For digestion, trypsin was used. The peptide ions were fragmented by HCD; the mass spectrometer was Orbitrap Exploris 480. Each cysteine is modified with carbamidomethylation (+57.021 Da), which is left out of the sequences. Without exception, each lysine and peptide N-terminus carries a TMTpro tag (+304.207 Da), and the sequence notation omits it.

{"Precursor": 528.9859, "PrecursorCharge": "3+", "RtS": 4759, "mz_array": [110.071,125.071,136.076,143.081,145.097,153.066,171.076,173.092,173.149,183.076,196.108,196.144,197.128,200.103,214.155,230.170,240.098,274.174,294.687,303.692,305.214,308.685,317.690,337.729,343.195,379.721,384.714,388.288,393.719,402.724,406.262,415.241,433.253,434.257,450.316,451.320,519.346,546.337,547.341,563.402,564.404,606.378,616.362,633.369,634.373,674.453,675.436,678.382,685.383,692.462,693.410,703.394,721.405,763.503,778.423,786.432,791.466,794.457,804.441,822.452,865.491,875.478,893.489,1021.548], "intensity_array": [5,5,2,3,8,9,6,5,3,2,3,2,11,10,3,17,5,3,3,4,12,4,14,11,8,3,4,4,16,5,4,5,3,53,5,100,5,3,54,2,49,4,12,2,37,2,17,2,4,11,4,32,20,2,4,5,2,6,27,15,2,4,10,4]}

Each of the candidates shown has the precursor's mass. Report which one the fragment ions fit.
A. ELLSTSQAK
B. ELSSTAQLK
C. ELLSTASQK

Answer: B

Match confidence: 0.99
Ion assignments: 145.097 -> TA-CO internal | 173.092 -> TA internal | 200.103 -> AQ internal | 305.214 -> whole tag | 406.262 -> a1 | 434.257 -> b1 | 451.320 -> y1 | 519.346 -> a2 | 547.341 -> b2 | 564.404 -> y2 | 606.378 -> a3 | 616.362 -> b3-H2O | 634.373 -> b3 | 674.453 -> y3-H2O | 675.436 -> y3-NH3 | 692.462 -> y3 | 693.410 -> a4 | 703.394 -> b4-H2O | 721.405 -> b4 | 763.503 -> y4 | 794.457 -> a5 | 804.441 -> b5-H2O | 822.452 -> b5 | 865.491 -> a6 | 875.478 -> b6-H2O | 893.489 -> b6 | 1021.548 -> b7